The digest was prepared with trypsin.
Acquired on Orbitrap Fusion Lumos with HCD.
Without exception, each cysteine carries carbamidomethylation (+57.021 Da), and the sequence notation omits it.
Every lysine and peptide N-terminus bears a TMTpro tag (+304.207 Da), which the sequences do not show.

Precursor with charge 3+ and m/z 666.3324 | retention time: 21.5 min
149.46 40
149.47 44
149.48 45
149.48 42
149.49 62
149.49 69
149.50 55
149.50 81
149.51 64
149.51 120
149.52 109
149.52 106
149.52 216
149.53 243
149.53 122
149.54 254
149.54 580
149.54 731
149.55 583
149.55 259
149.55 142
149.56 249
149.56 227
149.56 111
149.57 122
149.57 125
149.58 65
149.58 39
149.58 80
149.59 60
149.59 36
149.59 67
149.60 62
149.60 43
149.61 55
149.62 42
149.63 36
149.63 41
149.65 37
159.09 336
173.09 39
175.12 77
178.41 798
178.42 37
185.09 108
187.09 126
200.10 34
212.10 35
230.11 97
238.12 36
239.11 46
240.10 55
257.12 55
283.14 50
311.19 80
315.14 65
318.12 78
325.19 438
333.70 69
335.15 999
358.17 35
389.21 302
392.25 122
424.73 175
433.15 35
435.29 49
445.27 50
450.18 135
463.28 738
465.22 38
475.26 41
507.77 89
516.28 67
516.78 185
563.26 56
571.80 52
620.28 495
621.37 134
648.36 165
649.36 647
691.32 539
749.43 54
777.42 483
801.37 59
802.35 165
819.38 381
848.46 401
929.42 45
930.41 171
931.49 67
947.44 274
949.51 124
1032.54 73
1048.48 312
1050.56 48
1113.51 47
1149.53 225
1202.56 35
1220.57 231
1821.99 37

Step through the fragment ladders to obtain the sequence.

The precursor is at m/z 666.3324, its charge is 3+, and its neutral mass is 1995.975 Da.

From a start of water plus a proton (19.018), the y ions read from the C-terminal end:
y1 175.12: +156.10 = R
y2 335.15: +160.03 = C(+57.02)
y3 450.18: +115.03 = D
y4 563.26: +113.08 = L/I
y5 620.28: +57.02 = G
y6 691.32: +71.04 = A
y7 819.38: +128.06 = Q
y8 947.44: +128.06 = Q
y9 1048.48: +101.04 = T
y10 1149.53: +101.05 = T
y11 1220.57: +71.04 = A
Delta (MH+ - last y): 776.41 = a gap that this step does not resolve

From the N-terminus, the b series, with one proton (1.007) as its origin:
b1 392.25: +391.24 = S with the terminal +304.21
b2 463.28: +71.03 = A
b3 649.36: +186.08 = W
b4 777.42: +128.06 = Q
b5 848.46: +71.04 = A
b6 949.51: +101.05 = T
b7 1050.56: +101.05 = T

Answer: the peptide is SAWQATTQQAGLDCR, with calculated mass 1995.976 Da. Note that the steps do not separate L from I.

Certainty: 99%
Peak identities: y2 335.15; b2 463.28; b3 649.36; y6 691.32; y5 620.28; b4 777.42; b5 848.46; y7 819.38; immonium W 159.09; y9 1048.48; y8 947.44; y11 1220.57; y10 1149.53; y8-NH3 930.41; y7-NH3 802.35; y3 450.18; a3 621.37; b6 949.51; b1 392.25; TQ internal 230.11; y2-NH3 318.12; y1 175.12; b7-H2O 1032.54; b6-H2O 931.49; WQ internal 315.14; y7-H2O 801.37; y4 563.26; QQ internal 257.12; a4 749.43; b2-H2O 445.27; a2 435.29; b7 1050.56; y8-H2O 929.42; AT internal 173.09; y8-H2O++ 465.22; TQQ internal 358.17; TQ-H2O internal 212.10; y11-H2O 1202.56; y3-NH3 433.15; QA internal 200.10